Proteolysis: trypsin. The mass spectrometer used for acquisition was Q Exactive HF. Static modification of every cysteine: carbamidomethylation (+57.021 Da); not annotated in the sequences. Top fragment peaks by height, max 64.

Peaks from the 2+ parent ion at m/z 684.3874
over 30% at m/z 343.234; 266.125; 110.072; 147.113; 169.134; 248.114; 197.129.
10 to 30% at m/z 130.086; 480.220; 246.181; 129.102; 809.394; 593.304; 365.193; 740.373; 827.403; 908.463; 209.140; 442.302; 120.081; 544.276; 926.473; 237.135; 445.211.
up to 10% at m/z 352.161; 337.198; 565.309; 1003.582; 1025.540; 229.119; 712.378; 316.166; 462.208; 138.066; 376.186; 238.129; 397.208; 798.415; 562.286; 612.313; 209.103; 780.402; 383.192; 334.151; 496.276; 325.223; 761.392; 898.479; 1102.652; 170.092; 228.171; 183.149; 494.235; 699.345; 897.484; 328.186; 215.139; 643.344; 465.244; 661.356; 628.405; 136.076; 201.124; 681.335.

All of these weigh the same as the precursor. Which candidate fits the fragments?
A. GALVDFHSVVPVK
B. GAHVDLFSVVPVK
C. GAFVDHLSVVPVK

B fits best. b and y ions matched: 9 for A, 15 for B and 9 for C.

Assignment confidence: 0.99
Ion assignments: [(110.072, "imm H"), (120.081, "imm F"), (129.102, "y1-H2O"), (130.086, "y1-NH3"), (147.113, "y1"), (169.134, "int VP-CO"), (197.129, "int VP"), (201.124, "int DL-CO"), (209.103, "int AH"), (209.140, "int HV-CO"), (228.171, "y2-H2O"), (229.119, "int DL"), (237.135, "int HV"), (238.129, "a3"), (246.181, "y2"), (248.114, "b3-H2O"), (266.125, "b3"), (325.223, "y3-H2O"), (328.186, "int VDL"), (337.198, "a4"), (343.234, "y3"), (352.161, "int HVD"), (365.193, "b4"), (376.186, "int DLF"), (442.302, "y4"), (462.208, "b5-H2O"), (465.244, "int HVDL"), (480.220, "b5"), (565.309, "a6"), (593.304, "b6"), (628.405, "y6"), (712.378, "a7"), (740.373, "b7"), (809.394, "b8-H2O"), (827.403, "b8"), (898.479, "a9"), (908.463, "b9-H2O"), (926.473, "b9"), (1003.582, "y9"), (1025.540, "b10"), (1102.652, "y10")]